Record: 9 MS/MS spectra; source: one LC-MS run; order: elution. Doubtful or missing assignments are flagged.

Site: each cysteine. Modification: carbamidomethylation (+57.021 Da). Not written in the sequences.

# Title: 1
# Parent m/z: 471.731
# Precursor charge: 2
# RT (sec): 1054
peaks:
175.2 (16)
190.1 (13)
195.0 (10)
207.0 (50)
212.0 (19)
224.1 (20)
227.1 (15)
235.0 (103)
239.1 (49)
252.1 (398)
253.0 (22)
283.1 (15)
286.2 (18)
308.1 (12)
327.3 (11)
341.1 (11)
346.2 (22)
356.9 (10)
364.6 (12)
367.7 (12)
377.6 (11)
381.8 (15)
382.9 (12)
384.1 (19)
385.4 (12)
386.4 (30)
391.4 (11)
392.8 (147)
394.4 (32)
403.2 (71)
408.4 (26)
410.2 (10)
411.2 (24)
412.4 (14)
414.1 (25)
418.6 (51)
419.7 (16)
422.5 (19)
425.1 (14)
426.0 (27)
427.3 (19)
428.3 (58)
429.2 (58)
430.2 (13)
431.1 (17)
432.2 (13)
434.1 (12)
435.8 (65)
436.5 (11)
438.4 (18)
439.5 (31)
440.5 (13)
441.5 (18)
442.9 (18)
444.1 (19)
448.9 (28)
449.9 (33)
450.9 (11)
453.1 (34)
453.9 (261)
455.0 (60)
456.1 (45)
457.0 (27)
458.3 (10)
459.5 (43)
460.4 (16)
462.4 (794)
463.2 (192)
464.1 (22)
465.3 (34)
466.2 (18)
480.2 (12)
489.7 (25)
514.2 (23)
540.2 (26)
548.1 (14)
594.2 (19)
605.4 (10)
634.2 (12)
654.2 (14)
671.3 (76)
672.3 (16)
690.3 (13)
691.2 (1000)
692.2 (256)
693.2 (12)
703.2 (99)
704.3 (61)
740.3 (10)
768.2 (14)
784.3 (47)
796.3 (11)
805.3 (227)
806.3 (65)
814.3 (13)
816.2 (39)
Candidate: HNPQAGYR (prob. 99%)
Modifications: none; Theoretical neutral mass: 941.4468 Da; Explained intensity: 52%; From protein: Tyrosine-specific transport system (tyrP, P0AAD4)
Assigned peaks:
y6	691.2
parent-H2O^2+	462.4
b2	252.1
y6 iso1	692.2
y7	805.3
b2-NH3	235.0
y7 iso1	806.3
a2	224.1

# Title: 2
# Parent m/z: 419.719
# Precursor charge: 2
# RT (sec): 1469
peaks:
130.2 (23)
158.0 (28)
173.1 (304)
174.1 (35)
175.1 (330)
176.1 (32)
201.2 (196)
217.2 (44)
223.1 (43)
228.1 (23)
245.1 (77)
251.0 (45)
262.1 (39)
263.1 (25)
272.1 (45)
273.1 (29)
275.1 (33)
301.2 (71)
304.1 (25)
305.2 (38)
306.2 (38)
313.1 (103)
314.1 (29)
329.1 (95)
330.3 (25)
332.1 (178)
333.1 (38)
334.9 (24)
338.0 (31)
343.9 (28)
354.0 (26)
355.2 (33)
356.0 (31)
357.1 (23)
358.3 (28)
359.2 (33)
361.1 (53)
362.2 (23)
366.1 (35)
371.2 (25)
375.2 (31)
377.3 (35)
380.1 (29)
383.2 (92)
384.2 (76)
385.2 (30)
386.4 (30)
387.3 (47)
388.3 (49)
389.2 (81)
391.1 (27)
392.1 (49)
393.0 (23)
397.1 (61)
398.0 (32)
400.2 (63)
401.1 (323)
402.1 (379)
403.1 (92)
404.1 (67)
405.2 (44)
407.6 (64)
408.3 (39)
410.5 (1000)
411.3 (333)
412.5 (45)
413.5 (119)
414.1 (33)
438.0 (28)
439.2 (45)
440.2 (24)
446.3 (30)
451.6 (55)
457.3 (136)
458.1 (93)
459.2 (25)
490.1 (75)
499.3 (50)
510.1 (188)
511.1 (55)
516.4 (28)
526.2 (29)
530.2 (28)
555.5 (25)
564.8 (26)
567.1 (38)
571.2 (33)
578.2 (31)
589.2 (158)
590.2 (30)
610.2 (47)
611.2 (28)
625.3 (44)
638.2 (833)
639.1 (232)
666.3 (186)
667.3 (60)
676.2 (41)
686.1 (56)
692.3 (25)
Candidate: SIAEYQK (prob. 80%)
Assigned peaks:
parent-H2O^2+	410.5
y5	638.2
b4	401.1
a2	173.1
y5 iso1	639.1
b2	201.2
b4-H2O	383.2
b3	272.1
b6	692.3

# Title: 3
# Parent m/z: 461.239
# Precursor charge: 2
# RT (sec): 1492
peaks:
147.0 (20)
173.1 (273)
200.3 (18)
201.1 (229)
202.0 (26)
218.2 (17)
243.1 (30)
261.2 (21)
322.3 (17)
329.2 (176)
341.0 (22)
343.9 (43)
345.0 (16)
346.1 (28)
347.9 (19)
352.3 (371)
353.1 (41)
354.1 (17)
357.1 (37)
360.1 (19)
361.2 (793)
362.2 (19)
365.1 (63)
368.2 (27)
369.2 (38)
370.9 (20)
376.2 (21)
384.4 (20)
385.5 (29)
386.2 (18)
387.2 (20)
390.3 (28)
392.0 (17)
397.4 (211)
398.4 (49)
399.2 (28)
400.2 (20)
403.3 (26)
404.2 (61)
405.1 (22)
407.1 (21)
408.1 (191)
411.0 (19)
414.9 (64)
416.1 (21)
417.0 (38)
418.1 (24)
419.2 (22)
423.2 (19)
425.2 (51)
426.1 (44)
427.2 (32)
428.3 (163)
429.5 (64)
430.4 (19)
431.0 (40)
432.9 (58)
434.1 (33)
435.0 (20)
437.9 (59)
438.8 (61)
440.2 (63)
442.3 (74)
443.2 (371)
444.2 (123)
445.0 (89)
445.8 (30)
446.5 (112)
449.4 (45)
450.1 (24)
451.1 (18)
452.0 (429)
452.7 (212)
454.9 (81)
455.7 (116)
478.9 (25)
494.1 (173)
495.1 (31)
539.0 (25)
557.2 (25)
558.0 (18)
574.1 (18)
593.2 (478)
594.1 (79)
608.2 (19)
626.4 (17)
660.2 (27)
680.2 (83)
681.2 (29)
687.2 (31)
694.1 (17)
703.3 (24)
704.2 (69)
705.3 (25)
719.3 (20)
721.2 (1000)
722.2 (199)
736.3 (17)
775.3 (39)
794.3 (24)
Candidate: SIQVEM(+15.99)AK (prob. 99%)
Modifications: oxidation on M6; Theoretical neutral mass: 920.4637 Da; Explained intensity: 55%; From protein: Betaine aldehyde dehydrogenase (betB, Q7AH91)
Assigned peaks:
y6	721.2
y6^2+	361.2
y5	593.2
parent-H2O^2+	452.0
y6-H2O^2+	352.3
a2	173.1
b2	201.1
y6 iso1	722.2
b3	329.2
y4	494.1
b4	428.3
y5 iso1	594.1
y3	365.1
b7	775.3
y4 iso1	495.1
b6-NH3	687.2
b5	557.2
y6-H2O	703.3

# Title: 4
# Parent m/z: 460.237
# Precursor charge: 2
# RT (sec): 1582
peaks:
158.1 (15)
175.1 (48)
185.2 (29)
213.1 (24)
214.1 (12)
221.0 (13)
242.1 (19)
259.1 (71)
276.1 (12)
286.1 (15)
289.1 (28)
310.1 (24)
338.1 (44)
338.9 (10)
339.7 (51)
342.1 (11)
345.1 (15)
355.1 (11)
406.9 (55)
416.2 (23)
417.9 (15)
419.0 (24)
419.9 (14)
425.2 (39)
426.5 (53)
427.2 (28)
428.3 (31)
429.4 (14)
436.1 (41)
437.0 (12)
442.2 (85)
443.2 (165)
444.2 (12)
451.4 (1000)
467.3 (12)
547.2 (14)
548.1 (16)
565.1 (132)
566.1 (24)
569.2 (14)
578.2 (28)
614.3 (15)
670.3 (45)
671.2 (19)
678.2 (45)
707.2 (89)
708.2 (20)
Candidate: QLIEM(+15.99)NR (prob. 99%)
Modifications: oxidation on M5; Theoretical neutral mass: 918.4593 Da; Explained intensity: 56%; From protein: Uncharacterized protein YaiL (yaiL, P51024)
Assigned peaks:
parent-H2O^2+	451.4
y4	565.1
y5^2+	339.7
y1	175.1
y5	678.2
b3-NH3	338.1
y3	436.1
y2	289.1
y4 iso1	566.1
y3 iso1	437.0

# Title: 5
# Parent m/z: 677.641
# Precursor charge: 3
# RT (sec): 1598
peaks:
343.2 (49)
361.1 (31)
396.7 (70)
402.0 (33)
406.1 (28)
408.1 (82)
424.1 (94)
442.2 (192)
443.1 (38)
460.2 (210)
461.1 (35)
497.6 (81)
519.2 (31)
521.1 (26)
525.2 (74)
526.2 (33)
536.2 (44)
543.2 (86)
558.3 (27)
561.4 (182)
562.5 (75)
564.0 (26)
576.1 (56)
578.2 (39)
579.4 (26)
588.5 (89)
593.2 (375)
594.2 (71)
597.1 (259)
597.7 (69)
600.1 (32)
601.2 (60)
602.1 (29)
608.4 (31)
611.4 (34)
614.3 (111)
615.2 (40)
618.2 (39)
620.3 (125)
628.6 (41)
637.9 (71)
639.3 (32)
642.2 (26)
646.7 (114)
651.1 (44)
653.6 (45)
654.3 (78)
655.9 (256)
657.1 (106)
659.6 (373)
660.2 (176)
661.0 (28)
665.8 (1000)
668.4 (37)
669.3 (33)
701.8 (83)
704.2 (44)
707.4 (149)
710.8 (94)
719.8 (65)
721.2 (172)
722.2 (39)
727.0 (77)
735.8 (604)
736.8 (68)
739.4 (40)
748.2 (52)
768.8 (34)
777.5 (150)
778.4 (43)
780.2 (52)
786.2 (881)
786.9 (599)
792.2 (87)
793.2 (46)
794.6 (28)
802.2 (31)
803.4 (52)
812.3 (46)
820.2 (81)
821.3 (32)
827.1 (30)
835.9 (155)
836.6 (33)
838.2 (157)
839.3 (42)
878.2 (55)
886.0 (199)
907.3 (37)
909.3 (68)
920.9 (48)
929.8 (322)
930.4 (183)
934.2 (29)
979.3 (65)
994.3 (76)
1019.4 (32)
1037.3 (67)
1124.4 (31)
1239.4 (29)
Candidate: (+42.01)-MSFNAKDMTQGGQIASM(+15.99)R (prob. 90%) / (+42.01)-MSFNAKDM(+15.99)TQGGQIASMR (prob. 5%)
Modifications: acetylation on the N-terminus and oxidation on M17; Theoretical neutral mass: 2029.9020 Da; Explained intensity: 15%; From protein: Coupling protein TraD (traD, P09130)
Assigned peaks under the best match:
y5 or b5	593.2
y17^2+	929.8
y12^2+ or b12^2+	655.9
y16^2+	886.0
b6 or y6	721.2
b12-H2O^2+ or y12-H2O^2+	646.7
b13-H2O^2+ or y13-H2O^2+	710.8
b3	408.1

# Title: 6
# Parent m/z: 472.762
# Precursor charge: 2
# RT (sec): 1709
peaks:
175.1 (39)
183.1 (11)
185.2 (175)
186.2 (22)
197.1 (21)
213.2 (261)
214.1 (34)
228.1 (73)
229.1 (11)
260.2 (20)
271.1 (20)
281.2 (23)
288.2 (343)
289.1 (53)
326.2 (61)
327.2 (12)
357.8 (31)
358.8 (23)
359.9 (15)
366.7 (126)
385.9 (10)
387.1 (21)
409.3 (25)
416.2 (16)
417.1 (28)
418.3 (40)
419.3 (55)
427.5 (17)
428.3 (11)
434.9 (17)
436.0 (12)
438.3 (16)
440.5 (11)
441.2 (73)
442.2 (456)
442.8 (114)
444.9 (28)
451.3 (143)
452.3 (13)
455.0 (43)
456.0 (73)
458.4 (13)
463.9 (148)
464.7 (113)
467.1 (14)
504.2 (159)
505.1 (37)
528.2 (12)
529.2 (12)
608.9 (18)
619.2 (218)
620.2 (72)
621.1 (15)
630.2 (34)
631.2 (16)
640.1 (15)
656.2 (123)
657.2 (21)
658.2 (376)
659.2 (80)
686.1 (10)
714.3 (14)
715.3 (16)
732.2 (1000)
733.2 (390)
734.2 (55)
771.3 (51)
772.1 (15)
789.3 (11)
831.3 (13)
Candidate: IVIDSQNR (prob. 99%)
Modifications: none; Theoretical neutral mass: 943.5087 Da; Explained intensity: 53%; From protein: Riboflavin biosynthesis protein RibD (ribD, P25539)
Assigned peaks:
y6	732.2
y6 iso1	733.2
b2	213.2
y5	619.2
a2	185.2
y4	504.2
parent-H2O^2+	463.9
y6^2+	366.7
b6	656.2
b4	441.2
y5 iso1	620.2
b3	326.2
y2	289.1
y1	175.1
y4 iso1	505.1
y3	417.1
b6 iso1	657.2
y2-H2O	271.1

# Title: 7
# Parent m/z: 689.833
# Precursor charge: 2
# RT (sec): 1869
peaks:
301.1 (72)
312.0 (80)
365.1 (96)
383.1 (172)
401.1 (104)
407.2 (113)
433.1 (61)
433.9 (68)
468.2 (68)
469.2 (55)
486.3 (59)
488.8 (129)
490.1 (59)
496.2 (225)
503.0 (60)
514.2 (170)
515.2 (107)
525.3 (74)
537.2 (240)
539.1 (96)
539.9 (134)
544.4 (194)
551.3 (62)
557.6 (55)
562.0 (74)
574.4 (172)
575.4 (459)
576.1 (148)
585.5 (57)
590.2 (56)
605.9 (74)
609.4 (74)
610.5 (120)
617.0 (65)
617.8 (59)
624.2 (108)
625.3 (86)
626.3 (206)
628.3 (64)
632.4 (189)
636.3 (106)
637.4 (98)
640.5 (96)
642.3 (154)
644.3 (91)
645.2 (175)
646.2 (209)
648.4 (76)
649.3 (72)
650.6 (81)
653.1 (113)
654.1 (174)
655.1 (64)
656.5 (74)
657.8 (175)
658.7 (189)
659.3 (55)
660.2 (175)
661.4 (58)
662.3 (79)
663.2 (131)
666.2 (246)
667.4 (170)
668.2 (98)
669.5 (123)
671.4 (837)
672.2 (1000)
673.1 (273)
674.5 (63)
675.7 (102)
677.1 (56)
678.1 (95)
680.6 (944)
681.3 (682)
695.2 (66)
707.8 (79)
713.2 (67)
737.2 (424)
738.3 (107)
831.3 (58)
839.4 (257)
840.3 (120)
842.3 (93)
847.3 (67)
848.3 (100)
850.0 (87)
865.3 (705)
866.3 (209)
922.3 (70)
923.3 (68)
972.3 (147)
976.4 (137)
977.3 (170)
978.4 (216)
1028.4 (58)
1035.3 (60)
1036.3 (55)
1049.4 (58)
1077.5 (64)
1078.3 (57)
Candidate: EVTAIQAENM(+15.99)TR (prob. 99%)
Modifications: oxidation on M10; Theoretical neutral mass: 1377.6558 Da; Explained intensity: 30%; From protein: Nicotinate-nucleotide--dimethylbenzimidazole phosphoribosyltransferase (cobT, Q8X8V0)
Assigned peaks:
parent-H2O^2+	680.6
y7	865.3
y6	737.2
y5	666.2
y4	537.2
b5-H2O	496.2
y8	978.4
y7 iso1	866.3
b4-H2O	383.1
b5	514.2
b6	642.3
y6 iso1	738.3
b4	401.1
y7-NH3	848.3
b8	842.3
b3-H2O	312.0
y9^2+	525.3
y7-H2O	847.3
b7-H2O	695.2
y7^2+	433.1
a5	486.3
y9	1049.4

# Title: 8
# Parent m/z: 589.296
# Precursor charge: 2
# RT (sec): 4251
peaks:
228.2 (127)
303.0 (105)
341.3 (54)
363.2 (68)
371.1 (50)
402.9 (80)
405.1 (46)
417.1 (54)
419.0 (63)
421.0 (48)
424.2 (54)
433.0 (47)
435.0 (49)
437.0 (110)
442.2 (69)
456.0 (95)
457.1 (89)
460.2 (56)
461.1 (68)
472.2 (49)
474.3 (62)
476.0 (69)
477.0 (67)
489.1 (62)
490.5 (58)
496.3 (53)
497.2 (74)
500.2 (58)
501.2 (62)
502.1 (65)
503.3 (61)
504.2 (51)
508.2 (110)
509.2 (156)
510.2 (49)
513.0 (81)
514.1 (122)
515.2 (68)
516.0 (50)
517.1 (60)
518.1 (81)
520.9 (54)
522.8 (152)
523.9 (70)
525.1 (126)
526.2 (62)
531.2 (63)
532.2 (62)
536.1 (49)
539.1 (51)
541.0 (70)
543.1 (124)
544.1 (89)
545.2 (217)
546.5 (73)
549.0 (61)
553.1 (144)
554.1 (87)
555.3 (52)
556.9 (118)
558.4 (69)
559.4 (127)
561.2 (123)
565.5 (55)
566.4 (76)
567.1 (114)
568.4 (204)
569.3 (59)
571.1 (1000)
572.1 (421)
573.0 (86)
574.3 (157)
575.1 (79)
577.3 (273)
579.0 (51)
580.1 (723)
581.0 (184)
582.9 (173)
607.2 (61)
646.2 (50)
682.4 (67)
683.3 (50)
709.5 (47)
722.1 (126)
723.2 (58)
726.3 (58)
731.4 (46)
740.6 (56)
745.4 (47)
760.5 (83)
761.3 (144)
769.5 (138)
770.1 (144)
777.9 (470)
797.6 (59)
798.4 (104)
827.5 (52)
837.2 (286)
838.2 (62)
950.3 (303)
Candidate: LNIDDVDFAR (prob. 95%)
Modifications: none; Theoretical neutral mass: 1176.5775 Da; Explained intensity: 32%; From protein: Uncharacterized sugar kinase YdjH (ydjH, P77493)
Assigned peaks:
b5	571.1
parent-H2O^2+	580.1
b5 iso1	572.1
y8	950.3
y7	837.2
b5-H2O	553.1
b2	228.2
y6	722.1
y4	508.2
b4	456.0
y7 iso1	838.2
y5	607.2
y6 iso1	723.2

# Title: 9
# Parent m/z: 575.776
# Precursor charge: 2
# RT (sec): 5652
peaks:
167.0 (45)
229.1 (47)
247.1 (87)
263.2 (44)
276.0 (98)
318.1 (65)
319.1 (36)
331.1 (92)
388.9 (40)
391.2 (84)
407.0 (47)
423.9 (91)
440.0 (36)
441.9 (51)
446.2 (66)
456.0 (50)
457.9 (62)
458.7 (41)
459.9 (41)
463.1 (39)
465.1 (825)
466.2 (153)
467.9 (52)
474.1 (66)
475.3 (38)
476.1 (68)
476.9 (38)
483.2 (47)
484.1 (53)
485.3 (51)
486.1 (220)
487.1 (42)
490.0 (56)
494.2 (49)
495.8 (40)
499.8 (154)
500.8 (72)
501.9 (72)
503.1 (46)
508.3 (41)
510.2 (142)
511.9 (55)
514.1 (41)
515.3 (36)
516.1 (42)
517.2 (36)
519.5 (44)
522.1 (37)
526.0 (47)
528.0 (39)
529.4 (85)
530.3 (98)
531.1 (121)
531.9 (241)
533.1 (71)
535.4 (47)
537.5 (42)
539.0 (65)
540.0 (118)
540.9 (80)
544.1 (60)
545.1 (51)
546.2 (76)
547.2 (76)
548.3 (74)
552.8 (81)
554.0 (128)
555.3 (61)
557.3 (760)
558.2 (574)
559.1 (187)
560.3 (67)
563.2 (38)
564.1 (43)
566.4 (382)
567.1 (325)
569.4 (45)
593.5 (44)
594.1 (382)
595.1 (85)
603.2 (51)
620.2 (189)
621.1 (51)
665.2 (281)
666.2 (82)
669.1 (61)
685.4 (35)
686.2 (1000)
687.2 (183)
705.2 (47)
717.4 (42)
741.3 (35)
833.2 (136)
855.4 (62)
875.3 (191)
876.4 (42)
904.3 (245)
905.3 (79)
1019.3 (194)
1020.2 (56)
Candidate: GM(+15.99)APIAEFADL (prob. 99%)
Modifications: oxidation on M2; Theoretical neutral mass: 1149.5376 Da; Explained intensity: 49%; From protein: Probable phosphatase YcdX (ycdX, Q8X9J6)
Assigned peaks:
b7	686.2
y4	465.1
b6	557.3
parent-H2O^2+	566.4
y5	594.1
y6	665.2
b9	904.3
b5	486.1
b10	1019.3
y8	875.3
b7 iso1	687.2
y4 iso1	466.2
b8	833.2
b3	276.0
y2	247.1
y5 iso1	595.1
y6 iso1	666.2
b9 iso1	905.3
y3	318.1
b10 iso1	1020.2
b5 iso1	487.1
y8 iso1	876.4

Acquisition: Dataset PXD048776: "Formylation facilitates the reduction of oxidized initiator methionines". Sample origin: Escherichia coli. Conditions of this sample: method: C18 nanoLC, Orbitrap Fusion Lumos, positive mode, DDA CID. The protein sample was treated with trypsin for digestion. Fragmentation was done with CID. Fragment m/z values are accurate only to about 0.5.